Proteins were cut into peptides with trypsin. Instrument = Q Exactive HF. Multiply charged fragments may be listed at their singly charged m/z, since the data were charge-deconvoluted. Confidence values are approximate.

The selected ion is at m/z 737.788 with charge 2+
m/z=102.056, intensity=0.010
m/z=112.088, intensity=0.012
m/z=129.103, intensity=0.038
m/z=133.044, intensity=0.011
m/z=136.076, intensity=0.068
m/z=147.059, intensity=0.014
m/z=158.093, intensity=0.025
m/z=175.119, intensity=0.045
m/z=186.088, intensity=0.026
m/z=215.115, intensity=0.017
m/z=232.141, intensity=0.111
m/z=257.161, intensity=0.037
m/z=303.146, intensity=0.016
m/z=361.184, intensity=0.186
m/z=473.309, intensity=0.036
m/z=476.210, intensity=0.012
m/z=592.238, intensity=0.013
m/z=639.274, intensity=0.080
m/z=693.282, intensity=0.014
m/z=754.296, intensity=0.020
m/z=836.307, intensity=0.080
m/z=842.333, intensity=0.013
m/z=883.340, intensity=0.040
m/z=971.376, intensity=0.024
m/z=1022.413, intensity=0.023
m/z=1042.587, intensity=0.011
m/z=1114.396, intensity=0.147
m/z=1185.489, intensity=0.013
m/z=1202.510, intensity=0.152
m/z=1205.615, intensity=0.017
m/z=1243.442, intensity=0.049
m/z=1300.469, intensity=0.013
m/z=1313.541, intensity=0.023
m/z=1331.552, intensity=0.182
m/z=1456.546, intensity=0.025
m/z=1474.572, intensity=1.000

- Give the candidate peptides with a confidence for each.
  [+27.9949]-DEYREDYDEGR
Chance of being right: 0.85
Lower-ranked matches: other, 0.15

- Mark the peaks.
  * 102.056 = imm E
* 112.088 = imm R-NH3
* 136.076 = imm Y
* 158.093 = y1-NH3
* 175.119 = y1
* 215.115 = y2-NH3
* 232.141 = y2
* 361.184 = y3
* 476.210 = y4
* 592.238 = b4
* 639.274 = y5
* 754.296 = y6
* 836.307 = b6
* 883.340 = y7
* 1022.413 = y8-NH3
* 1114.396 = b8
* 1185.489 = y9-NH3
* 1202.510 = y9
* 1243.442 = b9
* 1300.469 = b10
* 1313.541 = y10-H2O
* 1331.552 = y10
* 1474.572 = prec